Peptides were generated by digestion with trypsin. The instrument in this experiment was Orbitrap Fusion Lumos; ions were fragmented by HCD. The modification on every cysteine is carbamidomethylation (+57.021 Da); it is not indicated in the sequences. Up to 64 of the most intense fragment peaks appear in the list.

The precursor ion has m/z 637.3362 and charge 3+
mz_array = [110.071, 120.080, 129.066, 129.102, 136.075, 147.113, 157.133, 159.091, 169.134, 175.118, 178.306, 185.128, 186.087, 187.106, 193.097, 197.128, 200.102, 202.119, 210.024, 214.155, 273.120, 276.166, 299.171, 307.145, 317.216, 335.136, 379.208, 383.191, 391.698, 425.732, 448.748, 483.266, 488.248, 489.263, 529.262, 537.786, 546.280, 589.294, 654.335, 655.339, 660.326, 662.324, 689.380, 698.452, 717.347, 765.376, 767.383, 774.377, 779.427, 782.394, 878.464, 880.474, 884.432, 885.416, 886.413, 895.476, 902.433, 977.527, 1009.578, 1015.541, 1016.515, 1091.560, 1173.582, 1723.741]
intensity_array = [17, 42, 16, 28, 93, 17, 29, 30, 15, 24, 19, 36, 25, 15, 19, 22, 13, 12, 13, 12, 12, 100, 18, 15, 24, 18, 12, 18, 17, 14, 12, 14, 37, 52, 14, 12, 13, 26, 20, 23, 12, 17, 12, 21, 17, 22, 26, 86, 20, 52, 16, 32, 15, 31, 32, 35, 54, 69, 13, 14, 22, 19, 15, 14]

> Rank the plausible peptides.
QLHFQQILQGQTPDTR [very strong]

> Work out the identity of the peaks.
imm. H 110.071
imm. F 120.080
y1 175.118
a2 214.155
y2 276.166
internal LQG 299.171
b3 379.208
b6-17^2 383.191
b6^2 391.698
y4 488.248
y5 589.294
b5 654.335
y6 717.347
y7 774.377
b6 782.394
b7 895.476
y8 902.433

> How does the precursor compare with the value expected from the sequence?
Computed m/z 637.3341, giving +3.2 ppm error.